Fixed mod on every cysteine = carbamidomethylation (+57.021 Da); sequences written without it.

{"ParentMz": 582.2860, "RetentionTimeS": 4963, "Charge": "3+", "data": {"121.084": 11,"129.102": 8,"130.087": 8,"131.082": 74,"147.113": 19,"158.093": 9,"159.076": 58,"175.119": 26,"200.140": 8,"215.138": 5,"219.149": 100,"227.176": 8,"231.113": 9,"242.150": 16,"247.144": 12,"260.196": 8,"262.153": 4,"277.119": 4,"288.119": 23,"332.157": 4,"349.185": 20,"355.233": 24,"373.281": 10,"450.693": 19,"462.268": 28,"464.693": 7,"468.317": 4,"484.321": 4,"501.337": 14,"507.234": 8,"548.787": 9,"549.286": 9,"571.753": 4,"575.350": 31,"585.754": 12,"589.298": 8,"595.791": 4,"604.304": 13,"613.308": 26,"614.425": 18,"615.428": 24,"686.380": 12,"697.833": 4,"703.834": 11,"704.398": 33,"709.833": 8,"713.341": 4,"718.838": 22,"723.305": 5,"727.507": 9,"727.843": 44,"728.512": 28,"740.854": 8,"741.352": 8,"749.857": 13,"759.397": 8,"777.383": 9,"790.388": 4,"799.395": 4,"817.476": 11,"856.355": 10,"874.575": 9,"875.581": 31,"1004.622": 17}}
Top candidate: FVGTDEGALIEILSSR and a calcium ion in place of two protons (+37.947 Da), position not fixed by the fragments
Confidence: 90%
Observed mass: 1743.836 Da
Assignments: 175.119 [y1] | 262.153 [y2] | 349.185 [y3] | 462.268 [y4] | 575.350 [y5] | 704.398 [y6] | 817.476 [y7] | 613.308 [y11^2] | 749.857 [y14^2] | 799.395 [y15^2] | 247.144 [b2] | 158.093 [y1-NH3] | 332.157 [y3-NH3] | 686.380 [y6-H2O] | 604.304 [y11-H2O^2] | 740.854 [y14-H2O^2] | 741.352 [y14-NH3^2] | 790.388 [y15-H2O^2] | 219.149 [a2] | 242.150 [int. GAL] | 355.233 [int. GALI]

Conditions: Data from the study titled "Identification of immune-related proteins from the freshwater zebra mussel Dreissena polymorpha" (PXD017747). Source species: Dreissena polymorpha. Enzymatic digestion was performed using trypsin. Note that the instrument was Q Exactive HF.